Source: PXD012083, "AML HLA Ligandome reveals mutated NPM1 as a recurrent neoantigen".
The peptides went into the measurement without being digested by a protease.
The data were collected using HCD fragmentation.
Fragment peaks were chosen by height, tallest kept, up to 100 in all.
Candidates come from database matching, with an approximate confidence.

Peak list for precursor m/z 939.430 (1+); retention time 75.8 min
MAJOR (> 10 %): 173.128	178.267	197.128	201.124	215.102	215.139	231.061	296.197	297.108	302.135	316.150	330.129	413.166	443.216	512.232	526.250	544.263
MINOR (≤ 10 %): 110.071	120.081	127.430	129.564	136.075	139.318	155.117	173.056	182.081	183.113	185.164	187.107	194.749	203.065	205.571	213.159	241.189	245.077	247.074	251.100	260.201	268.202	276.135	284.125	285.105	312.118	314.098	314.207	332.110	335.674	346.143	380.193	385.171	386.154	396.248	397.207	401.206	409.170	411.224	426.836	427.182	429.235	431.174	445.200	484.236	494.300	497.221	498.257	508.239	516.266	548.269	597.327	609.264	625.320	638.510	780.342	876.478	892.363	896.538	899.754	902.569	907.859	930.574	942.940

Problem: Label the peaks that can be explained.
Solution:
136.075 → Imm-Y
182.081 → y1
203.065 → a2
231.061 → b2
296.197 → int VLT-H2O
297.108 → y2
302.135 → a3
314.207 → int VLT
316.150 → int TVD
330.129 → b3
429.235 → int DVLT
443.216 → b4
497.221 → y4
516.266 → a5
526.250 → b5-H2O
544.263 → b5
625.320 → b6-H2O

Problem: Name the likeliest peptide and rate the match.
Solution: DDVLTVDY
Confidence: almost certain

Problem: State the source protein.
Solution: Protein flightless-1 homolog (FLII, Q13045), residues 839 to 846.

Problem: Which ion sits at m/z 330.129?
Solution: Ion: b3. m/z: 330.129. Corresponds to the first 3 residues (DDV), charge 1+.

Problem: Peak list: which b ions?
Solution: b2, b3, b4 and b5.

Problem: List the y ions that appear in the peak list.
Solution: y1, y2 and y4.